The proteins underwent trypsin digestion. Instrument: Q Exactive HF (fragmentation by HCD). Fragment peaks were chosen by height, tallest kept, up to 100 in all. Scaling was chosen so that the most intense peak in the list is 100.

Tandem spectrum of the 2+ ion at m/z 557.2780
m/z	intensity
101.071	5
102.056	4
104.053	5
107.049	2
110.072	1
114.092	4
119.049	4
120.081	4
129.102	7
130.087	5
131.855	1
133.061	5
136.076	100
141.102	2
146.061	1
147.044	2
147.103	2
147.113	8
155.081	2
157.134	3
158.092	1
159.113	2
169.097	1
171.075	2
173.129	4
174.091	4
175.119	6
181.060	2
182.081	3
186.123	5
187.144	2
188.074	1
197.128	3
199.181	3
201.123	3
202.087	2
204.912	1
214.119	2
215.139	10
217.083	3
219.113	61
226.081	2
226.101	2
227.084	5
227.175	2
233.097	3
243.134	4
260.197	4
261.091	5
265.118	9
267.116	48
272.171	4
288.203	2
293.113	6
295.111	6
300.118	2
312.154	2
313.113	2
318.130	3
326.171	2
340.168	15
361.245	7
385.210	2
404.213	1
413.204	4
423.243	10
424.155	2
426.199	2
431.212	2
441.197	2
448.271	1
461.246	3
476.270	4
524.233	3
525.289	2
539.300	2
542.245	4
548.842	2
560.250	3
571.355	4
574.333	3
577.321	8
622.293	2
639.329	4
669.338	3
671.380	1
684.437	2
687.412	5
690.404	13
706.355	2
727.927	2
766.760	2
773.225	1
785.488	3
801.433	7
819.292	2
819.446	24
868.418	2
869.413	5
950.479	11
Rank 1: YMELTDTLK [99%]
Modifications: none
Elemental formula: C49H80N10O17S
Calculated mass: 1112.5424 Da
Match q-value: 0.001
Neutral mass: 1112.541 Da
Residues the ladder does not order: none
Fragment matches: 147.11 -> y1, 260.20 -> y2, 361.25 -> y3, 476.27 -> y4, 577.32 -> y5, 690.40 -> y6, 819.45 -> y7, 950.48 -> y8, 295.11 -> b2, 424.16 -> b3, 129.10 -> y1-H2O, 130.09 -> y1-NH3, 801.43 -> y7-H2O, 267.12 -> a2, 187.14 -> int LT-CO, 197.13 -> int LT-H2O, 215.14 -> int LT, 217.08 -> int TD, 233.10 -> int ME-CO, 243.13 -> int EL, 261.09 -> int ME, 300.12 -> int TDT-H2O, 318.13 -> int TDT, 431.21 -> int LTDT, 102.06 -> imm. E, 104.05 -> imm. M, 136.08 -> imm. Y